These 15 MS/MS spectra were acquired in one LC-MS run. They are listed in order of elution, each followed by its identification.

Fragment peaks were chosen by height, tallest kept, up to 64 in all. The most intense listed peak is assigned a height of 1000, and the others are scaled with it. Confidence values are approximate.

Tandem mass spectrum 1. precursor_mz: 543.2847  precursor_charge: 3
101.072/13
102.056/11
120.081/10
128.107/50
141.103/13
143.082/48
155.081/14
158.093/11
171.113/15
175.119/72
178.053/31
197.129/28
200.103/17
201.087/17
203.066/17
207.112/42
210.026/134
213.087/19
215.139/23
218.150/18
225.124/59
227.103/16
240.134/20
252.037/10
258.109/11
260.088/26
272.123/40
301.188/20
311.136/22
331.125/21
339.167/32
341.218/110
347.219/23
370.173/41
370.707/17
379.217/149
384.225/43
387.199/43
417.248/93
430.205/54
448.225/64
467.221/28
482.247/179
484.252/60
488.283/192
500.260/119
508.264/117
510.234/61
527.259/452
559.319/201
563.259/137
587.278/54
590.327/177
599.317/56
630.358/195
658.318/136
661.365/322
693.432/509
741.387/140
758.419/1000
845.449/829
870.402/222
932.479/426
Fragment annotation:
218.15 → y2
417.25 → y4
488.28 → y5
559.32 → y6
630.36 → y7
758.42 → y9
143.08 → b2
272.12 → b3
599.32 → b6
741.39 → b8
200.10 → internal-GAA
258.11 → internal-AEG
101.07 → imm Q
102.06 → imm E
Best match: AAEAQKAAEGAAAAAQAK
Assignment confidence: 99%
Formula: C67H114N22O25
Backbone bonds with an ion: 10 of 17
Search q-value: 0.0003
Protein's organism: Chlamydomonas reinhardtii

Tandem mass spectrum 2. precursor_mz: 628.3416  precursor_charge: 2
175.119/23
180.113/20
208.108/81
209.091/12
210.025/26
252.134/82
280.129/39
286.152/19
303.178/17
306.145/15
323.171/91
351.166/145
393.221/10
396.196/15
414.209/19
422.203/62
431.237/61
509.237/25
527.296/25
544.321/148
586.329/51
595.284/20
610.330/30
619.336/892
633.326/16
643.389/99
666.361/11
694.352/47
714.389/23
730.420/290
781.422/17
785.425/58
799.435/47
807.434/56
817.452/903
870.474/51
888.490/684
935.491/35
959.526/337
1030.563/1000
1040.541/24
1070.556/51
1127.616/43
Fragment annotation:
175.12 → y1
303.18 → y2
431.24 → y3
544.32 → y4
643.39 → y5
730.42 → y6
817.45 → y7
888.49 → y8
959.53 → y9
1030.56 → y10
1127.62 → y11
286.15 → y2-NH3
414.21 → y3-NH3
527.30 → y4-NH3
799.44 → y7-H2O
870.47 → y8-H2O
208.11 → b2-H2O
209.09 → b2-NH3
280.13 → b3-NH3
351.17 → b4-NH3
422.20 → b5-NH3
509.24 → b6-NH3
595.28 → b7-H2O
694.35 → b8-H2O
807.43 → b9-H2O
935.49 → b10-H2O
619.34 → parent-H2O++
Best match: QPAAASSVLQQR
Assignment confidence: 99%
Formula: C52H90N18O18
Backbone bonds with an ion: 11 of 11
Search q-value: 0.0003
Protein's organism: Chlamydomonas reinhardtii

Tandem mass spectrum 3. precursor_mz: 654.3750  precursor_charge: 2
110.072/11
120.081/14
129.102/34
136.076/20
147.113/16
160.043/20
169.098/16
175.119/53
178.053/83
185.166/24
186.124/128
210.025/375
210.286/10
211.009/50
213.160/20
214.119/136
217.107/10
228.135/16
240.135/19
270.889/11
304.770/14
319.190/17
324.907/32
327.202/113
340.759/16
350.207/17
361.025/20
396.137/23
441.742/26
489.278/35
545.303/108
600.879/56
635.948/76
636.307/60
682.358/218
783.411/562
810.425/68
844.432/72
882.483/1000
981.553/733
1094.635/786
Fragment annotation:
175.12 → y1
545.30 → y5
682.36 → y6
783.41 → y7
882.48 → y8
441.74 → y8++
981.55 → y9
1094.64 → y10
214.12 → b2
327.20 → b3
186.12 → a2
185.17 → internal-VL-CO
213.16 → internal-VL
110.07 → imm H
Best match: NVLVVTHGEALR
Assignment confidence: 99%
Formula: C57H98N18O17
Backbone bonds with an ion: 7 of 11
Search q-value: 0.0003
Protein's organism: Chlamydomonas reinhardtii

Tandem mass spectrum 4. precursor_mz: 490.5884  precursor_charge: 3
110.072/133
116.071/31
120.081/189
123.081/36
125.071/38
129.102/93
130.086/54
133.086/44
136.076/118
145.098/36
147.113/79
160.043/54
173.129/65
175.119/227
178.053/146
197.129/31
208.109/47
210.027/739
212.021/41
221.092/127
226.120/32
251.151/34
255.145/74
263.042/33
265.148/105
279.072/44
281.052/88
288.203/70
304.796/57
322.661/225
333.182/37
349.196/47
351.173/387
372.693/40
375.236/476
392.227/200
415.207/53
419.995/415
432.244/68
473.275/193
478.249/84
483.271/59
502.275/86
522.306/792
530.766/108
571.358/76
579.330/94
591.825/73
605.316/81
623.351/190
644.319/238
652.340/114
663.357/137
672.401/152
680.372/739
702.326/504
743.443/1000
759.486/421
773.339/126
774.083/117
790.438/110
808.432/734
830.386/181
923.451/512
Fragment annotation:
175.12 → y1
288.20 → y2
375.24 → y3
522.31 → y4
623.35 → y5
680.37 → y6
808.43 → y8
923.45 → y9
530.77 → y10++
226.12 → b2
663.36 → y6-NH3
208.11 → b2-H2O
392.23 → b4-H2O
265.15 → b5-H2O++
644.32 → b6-H2O
322.66 → b6-H2O++
702.33 → b7-NH3
351.17 → b7-H2O++
830.39 → b9-NH3
415.21 → b9-H2O++
110.07 → imm H
120.08 → imm F
Best match: QPLAHDGAGTFSLR
Assignment confidence: 99%
Formula: C64H100N20O20
Backbone bonds with an ion: 10 of 13
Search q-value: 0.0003
Protein's organism: Chlamydomonas reinhardtii

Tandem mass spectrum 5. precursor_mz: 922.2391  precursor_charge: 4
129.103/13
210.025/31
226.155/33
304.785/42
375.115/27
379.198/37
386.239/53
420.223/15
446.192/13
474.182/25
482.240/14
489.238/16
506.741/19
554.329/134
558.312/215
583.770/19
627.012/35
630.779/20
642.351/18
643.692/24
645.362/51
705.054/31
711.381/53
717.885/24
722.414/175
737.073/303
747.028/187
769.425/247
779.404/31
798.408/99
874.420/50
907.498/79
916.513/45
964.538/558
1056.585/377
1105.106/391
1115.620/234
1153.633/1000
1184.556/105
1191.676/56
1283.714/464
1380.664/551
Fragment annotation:
386.24 → y4
554.33 → y6
722.41 → y8
1115.62 → y12
558.31 → y12++
1283.71 → y14
642.35 → y14++
964.54 → y20++
1056.59 → y22++
1105.11 → y23++
737.07 → y23+++
1153.63 → y24++
769.43 → y24+++
375.12 → b4
474.18 → b5
506.74 → b10++
1184.56 → b12
1380.66 → b14
129.10 → y1-H2O
907.50 → y19-NH3++
583.77 → b12-H2O++
226.16 → internal-KP
379.20 → internal-PPPS
420.22 → internal-PPPQ
Best match: DSGDVKPGQQATPVPPPSPPPQPKPAPPAQPAPAPAAK
Assignment confidence: 90%
Formula: C166H261N45O50
Backbone bonds with an ion: 13 of 37
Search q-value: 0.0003
Protein's organism: Chlamydomonas reinhardtii

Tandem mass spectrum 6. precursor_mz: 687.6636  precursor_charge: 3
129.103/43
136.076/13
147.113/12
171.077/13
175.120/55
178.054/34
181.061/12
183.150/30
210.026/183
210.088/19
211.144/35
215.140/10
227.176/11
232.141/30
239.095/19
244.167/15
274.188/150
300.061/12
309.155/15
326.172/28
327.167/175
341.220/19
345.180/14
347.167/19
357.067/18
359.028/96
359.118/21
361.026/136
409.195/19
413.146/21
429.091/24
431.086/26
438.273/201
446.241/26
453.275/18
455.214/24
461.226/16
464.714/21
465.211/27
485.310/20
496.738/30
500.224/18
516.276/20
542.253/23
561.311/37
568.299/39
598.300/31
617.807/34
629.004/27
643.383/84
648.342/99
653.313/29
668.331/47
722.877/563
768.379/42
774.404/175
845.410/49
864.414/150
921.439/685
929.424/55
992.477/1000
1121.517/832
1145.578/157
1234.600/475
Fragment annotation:
175.12 → y1
561.31 → y6
648.34 → y7
864.41 → y9
921.44 → y10
461.23 → y10++
992.48 → y11
496.74 → y11++
1121.52 → y12
1234.60 → y13
617.81 → y13++
722.88 → y15++
183.15 → internal-PL-CO
211.14 → internal-PL
227.18 → internal-LL
326.17 → internal-DPL
453.28 → internal-PLLE
455.21 → internal-EDPL
Best match: ESGVEDPLLEAGSESGGGSKR
Assignment confidence: 90%
Formula: C83H137N25O36
Backbone bonds with an ion: 9 of 20
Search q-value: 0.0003
Protein's organism: Chlamydomonas reinhardtii

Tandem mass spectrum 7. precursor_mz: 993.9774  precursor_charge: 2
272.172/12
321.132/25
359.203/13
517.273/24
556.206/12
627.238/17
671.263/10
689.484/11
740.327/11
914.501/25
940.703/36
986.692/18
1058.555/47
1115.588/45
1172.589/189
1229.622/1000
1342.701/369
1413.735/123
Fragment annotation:
272.17 → y2
359.20 → y3
517.27 → y5
914.50 → y10
1058.56 → y12
1115.59 → y13
1172.59 → y14
1229.62 → y15
1342.70 → y16
1413.74 → y17
556.21 → b7-H2O
627.24 → b8-H2O
740.33 → b9-H2O
Best match: GGTGADDALGGGGSGGGLLSASPR
Assignment confidence: 90%
Formula: C79H131N27O33
Backbone bonds with an ion: 10 of 23
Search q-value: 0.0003
Protein's organism: Chlamydomonas reinhardtii

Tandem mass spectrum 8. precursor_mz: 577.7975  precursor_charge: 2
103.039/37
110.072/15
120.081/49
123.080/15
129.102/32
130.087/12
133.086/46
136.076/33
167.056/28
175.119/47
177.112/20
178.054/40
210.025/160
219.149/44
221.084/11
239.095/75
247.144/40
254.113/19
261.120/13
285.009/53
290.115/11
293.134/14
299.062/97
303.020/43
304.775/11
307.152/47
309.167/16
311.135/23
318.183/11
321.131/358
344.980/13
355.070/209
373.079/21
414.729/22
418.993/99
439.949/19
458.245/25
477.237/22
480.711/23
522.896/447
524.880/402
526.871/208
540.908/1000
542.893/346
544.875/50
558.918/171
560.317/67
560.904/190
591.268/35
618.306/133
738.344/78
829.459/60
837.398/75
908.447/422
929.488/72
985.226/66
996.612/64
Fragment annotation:
175.12 → y1
591.27 → y5
738.34 → y6
908.45 → y8
247.14 → b2
318.18 → b3
219.15 → a2
120.08 → imm F
Best match: FVAVFSEAER
Assignment confidence: 90%
Formula: C53H79N13O16
Backbone bonds with an ion: 5 of 9
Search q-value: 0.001

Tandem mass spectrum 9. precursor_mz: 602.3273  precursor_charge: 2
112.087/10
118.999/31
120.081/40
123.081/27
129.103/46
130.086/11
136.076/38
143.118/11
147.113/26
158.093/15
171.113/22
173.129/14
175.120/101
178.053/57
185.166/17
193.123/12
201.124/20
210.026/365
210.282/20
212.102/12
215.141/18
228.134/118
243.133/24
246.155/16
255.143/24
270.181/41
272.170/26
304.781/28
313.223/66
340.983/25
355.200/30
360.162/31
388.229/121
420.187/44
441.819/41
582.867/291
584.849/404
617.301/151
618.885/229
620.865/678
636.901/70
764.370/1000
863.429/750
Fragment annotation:
175.12 → y1
246.16 → y2
388.23 → y4
617.30 → y6
764.37 → y7
863.43 → y8
171.11 → b2
228.13 → b3
158.09 → y1-NH3
143.12 → a2
270.18 → internal-GLV
112.09 → imm R-NH3
120.08 → imm F
Best match: LGGLVFNDAAAR
Assignment confidence: 99%
Formula: C53H86N16O16
Backbone bonds with an ion: 8 of 11
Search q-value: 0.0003
Protein's organism: Chlamydomonas reinhardtii

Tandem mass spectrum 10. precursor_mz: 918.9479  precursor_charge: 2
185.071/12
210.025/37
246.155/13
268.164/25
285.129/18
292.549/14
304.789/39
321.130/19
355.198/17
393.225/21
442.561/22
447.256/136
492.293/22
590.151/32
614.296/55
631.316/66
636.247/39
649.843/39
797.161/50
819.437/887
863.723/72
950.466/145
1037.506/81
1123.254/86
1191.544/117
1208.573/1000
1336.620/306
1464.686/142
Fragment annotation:
246.16 → y2
393.23 → y3
492.29 → y4
819.44 → y7
950.47 → y8
1037.51 → y9
1208.57 → y11
1336.62 → y12
1464.69 → y13
1191.54 → y11-NH3
268.16 → b3-H2O
355.20 → b4-H2O
Best match: ATLSQQGNSMPTEVFAR
Assignment confidence: 99%
Formula: C77H125N23O27S
Backbone bonds with an ion: 9 of 16
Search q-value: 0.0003
Protein's organism: Chlamydomonas reinhardtii

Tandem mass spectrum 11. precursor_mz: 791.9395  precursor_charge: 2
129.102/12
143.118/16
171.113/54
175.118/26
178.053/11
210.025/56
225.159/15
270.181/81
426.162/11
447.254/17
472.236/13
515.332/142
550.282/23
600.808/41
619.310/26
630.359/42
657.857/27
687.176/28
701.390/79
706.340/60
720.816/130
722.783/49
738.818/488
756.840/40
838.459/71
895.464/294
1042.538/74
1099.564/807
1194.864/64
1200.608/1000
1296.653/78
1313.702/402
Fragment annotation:
175.12 → y1
515.33 → y4
630.36 → y5
701.39 → y6
838.46 → y7
895.46 → y8
1042.54 → y9
1099.56 → y10
550.28 → y10++
1200.61 → y11
600.81 → y11++
1313.70 → y12
171.11 → b2
270.18 → b3
1296.65 → y12-NH3
143.12 → a2
Best match: AVVLTGFGHADQVLR
Assignment confidence: 99%
Formula: C71H115N21O20
Backbone bonds with an ion: 11 of 14
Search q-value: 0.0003
Protein's organism: Chlamydomonas reinhardtii

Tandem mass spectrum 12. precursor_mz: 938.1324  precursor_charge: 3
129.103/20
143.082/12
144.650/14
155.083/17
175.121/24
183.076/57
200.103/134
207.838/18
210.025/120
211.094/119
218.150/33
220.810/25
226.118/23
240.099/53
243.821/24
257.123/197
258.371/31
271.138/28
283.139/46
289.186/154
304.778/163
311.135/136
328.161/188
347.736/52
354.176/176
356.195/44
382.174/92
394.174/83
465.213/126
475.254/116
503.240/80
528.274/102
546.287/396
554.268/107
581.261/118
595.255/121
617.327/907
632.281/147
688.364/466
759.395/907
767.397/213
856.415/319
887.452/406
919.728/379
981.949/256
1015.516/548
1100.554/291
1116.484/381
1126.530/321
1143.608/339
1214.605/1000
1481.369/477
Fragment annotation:
218.15 → y2
289.19 → y3
475.25 → y5
546.29 → y6
617.33 → y7
688.36 → y8
759.40 → y9
887.45 → y10
1015.52 → y11
1214.61 → y13
200.10 → b2
257.12 → b3
328.16 → b4
129.10 → y1-H2O
528.27 → y6-H2O
1126.53 → y12-NH3
183.08 → b2-NH3
240.10 → b3-NH3
311.14 → b4-NH3
382.17 → b5-NH3
554.27 → b7-NH3
143.08 → internal-AA
271.14 → internal-AAQ
Best match: AQGAATAATEQAKDAAAAAQQQAAAAADAAK
Assignment confidence: 90%
Formula: C114H190N38O45
Backbone bonds with an ion: 13 of 30
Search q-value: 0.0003
Protein's organism: Chlamydomonas reinhardtii

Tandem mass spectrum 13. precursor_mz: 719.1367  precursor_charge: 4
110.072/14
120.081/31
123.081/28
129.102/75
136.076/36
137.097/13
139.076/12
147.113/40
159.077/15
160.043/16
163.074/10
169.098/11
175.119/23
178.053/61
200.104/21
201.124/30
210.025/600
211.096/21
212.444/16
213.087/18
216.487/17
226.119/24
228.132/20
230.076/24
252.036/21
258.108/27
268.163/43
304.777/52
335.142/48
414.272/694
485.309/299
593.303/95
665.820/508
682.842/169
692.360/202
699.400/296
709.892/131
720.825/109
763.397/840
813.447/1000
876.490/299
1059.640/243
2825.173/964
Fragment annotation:
147.11 → y1
414.27 → y4
485.31 → y5
699.40 → y7
813.45 → y8
593.30 → b5
692.36 → b6
763.40 → b7
876.49 → b8
129.10 → y1-H2O
159.08 → internal-AS
169.10 → internal-AP
201.12 → internal-LS
213.09 → internal-PD
226.12 → internal-APG
230.08 → internal-DN
268.16 → internal-VAP
136.08 → imm Y
Best match: KYSVDVALSPDNKVTATASINDVAPGIK
Assignment confidence: 90%
Formula: C126H209N33O43
Backbone bonds with an ion: 9 of 27
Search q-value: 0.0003
Protein's organism: Chlamydomonas reinhardtii

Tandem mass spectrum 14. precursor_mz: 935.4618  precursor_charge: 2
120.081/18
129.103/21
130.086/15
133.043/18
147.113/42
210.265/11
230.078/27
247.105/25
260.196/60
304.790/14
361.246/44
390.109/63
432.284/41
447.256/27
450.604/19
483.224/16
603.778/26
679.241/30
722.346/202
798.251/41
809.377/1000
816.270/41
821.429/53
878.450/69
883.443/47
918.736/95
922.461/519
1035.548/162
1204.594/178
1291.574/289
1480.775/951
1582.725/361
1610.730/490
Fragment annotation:
147.11 → y1
260.20 → y2
361.25 → y3
432.28 → y4
230.08 → b2
390.11 → b3
1291.57 → b11
1610.73 → b14
129.10 → y1-H2O
130.09 → y1-NH3
1582.73 → a14
120.08 → imm F
133.04 → imm C(cam)
Best match: DNC(cam)PTYLREAAFATLK
Assignment confidence: 90%
Formula: C82H128N22O26S
Backbone bonds with an ion: 7 of 15
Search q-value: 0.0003
Protein's organism: Chlamydomonas reinhardtii

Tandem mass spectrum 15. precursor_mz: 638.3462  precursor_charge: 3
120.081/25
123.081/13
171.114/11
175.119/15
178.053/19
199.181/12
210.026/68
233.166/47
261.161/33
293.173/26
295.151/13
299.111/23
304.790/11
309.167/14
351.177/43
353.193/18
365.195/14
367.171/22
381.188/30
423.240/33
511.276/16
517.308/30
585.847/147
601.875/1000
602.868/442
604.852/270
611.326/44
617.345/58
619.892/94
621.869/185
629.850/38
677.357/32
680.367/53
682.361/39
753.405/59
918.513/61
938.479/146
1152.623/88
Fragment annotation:
175.12 → y1
611.33 → y5
682.36 → y6
753.41 → y7
938.48 → y9
1152.62 → y11
261.16 → b2
233.17 → a2
120.08 → imm F
Best match: FLVASATATLNAAAALHDR
Assignment confidence: 90%
Formula: C84H137N25O26
Backbone bonds with an ion: 7 of 18
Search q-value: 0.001
Protein's organism: Chlamydomonas reinhardtii

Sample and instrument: The sample derives from Chlamydomonas reinhardtii. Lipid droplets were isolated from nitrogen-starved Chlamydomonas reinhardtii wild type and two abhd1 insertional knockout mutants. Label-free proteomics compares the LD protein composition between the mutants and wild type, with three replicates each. Recorded for this sample: material: isolated lipid droplets; treatment: nitrogen starvation; genotype: abhd1-2 knockout. The proteins had been digested by trypsin. MS/MS acquired on Q Exactive HF.